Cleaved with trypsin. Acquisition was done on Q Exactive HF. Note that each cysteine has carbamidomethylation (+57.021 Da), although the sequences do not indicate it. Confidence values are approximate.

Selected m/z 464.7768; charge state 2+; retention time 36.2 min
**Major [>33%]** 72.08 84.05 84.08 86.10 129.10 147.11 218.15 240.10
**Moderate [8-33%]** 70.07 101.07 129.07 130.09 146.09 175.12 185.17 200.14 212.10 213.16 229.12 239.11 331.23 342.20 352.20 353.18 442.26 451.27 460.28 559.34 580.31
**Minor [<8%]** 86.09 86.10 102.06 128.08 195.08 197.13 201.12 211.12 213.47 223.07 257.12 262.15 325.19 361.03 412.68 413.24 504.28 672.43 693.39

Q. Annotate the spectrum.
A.
- 72.08: Imm-V
- 84.05: Imm-E-H2O
- 84.08: Imm-K-NH3
- 86.10: Imm-L/I
- 101.07: a1
- 102.06: Imm-E
- 129.10: y1-H2O
- 130.09: y1-NH3
- 147.11: y1
- 185.17: int. LV-CO
- 200.14: y2-H2O
- 201.12: y2-NH3
- 213.16: int. LV
- 218.15: y2
- 229.12: int. VE
- 239.11: b2-H2O
- 240.10: b2-NH3
- 257.12: b2
- 331.23: y3
- 342.20: int. LVE
- 352.20: b3-H2O
- 353.18: b3-NH3
- 413.24: int. VEIA
- 442.26: y4-H2O
- 451.27: b4-H2O
- 460.28: y4
- 559.34: y5
- 580.31: b5-H2O
- 672.43: y6
- 693.39: b6-H2O

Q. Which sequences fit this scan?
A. QQLVEIAK (confidence 0.99)